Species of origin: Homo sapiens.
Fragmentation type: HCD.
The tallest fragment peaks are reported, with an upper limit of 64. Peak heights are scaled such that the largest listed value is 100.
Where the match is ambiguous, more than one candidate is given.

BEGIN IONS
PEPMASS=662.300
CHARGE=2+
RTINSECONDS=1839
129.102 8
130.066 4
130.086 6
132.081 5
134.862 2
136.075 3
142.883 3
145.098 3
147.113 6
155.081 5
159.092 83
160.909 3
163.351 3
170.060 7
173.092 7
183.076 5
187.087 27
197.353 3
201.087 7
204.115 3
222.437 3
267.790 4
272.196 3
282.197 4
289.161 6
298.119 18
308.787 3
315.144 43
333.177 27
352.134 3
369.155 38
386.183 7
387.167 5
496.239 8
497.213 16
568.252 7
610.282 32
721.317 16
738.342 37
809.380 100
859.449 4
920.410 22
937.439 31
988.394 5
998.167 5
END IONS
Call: Q[Deamidated]AWQAQNYGEK (confidence 0.99)
PTMs: deamidation on Q1; Formula: C58H82N16O20; Matched intensity: 80%; Cleavages seen: 8 of 10; Protein's organism: Homo sapiens
Peak labels:
mz,ion
809.380,y7
159.092,immonium W
315.144,int WQ
369.155,b3-18
738.342,y6
610.282,y5
937.439,y8
333.177,y3
920.410,y8-17
497.213,b4-18
721.317,y6-17
496.239,y4
129.102,y1-18
201.087,b2
173.092,a2
386.183,int AWQ
568.252,b5-18
130.086,y1-17
147.113,y1
183.076,b2-18
387.167,b3
136.075,immonium Y